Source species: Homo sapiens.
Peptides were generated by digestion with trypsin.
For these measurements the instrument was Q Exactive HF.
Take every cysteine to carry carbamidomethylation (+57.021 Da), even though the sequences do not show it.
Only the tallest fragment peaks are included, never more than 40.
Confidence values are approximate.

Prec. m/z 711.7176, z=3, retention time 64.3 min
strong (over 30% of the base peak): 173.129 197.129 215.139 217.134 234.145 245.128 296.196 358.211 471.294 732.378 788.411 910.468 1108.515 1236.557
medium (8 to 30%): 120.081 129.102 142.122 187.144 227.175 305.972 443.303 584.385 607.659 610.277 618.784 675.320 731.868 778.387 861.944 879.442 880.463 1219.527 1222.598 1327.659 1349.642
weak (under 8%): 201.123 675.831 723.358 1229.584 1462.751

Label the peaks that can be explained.
y2 = 234.145, y6 = 778.387, y11 = 1236.557, y11^2+ = 618.784, y12 = 1349.642, y12^2+ = 675.320, y13^2+ = 731.868, y14^2+ = 788.411, y15^2+ = 861.944, y16^2+ = 910.468, b2 = 215.139, y1-H2O = 129.102, y11-NH3 = 1219.527, y11-NH3^2+ = 610.277, y13-NH3^2+ = 723.358, b2-H2O = 197.129, b3-H2O = 296.196, a2 = 187.144, int. TV-CO = 173.129, int. TV = 201.123, int. PF-CO = 217.134, int. LL = 227.175, int. PF = 245.128, int. PFL = 358.211, int. PFLL = 471.294, imm. F = 120.081

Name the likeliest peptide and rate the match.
{"LTVPFLLLQGSADRLCDSK": "99%"}

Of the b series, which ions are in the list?
b2.

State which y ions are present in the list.
y2, y6, y11, y12, y13, y14, y15 and y16.